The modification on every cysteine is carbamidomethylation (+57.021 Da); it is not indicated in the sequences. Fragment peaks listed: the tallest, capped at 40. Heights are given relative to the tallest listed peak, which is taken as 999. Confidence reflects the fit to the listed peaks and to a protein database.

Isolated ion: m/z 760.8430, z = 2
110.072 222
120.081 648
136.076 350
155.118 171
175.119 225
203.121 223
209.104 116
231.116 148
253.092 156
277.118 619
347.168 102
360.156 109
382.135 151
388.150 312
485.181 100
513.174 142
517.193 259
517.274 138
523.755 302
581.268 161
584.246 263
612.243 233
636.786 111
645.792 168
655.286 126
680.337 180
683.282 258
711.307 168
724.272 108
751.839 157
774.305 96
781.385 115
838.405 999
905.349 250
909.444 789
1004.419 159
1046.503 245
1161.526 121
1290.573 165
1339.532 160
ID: VMEDHAGTYGLGDR
Probability correct: 0.99
Modified residues: none
Calculated mass: 1519.6725 Da
Mass error: -0.7 ppm
Matched intensity: 69%
Measured neutral mass: 1519.671 Da
Stretches of unproven order: G10-L11, G12-D13
Assigned peaks: imm H at 110.072; imm Y at 136.076; y1 at 175.119; a2 at 203.121; internal-HA at 209.104; b2 at 231.116; internal-DH at 253.092; y3 at 347.168; b3 at 360.156; internal-EDH at 382.135; internal-MEDH at 513.174; y5 at 517.274; y10^2+ at 523.755; y11^2+ at 581.268; b5 at 612.243; y12-18^2+ at 636.786; y12^2+ at 645.792; a6 at 655.286; y6 at 680.337; b6 at 683.282; y13^2+ at 711.307; prec-18^2+ at 751.839; y7 at 781.385; y8 at 838.405; y9 at 909.444; b9 at 1004.419; y10 at 1046.503; y11 at 1161.526; y12 at 1290.573

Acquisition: The material is from Homo sapiens. For these spectra the fragmentation method was HCD.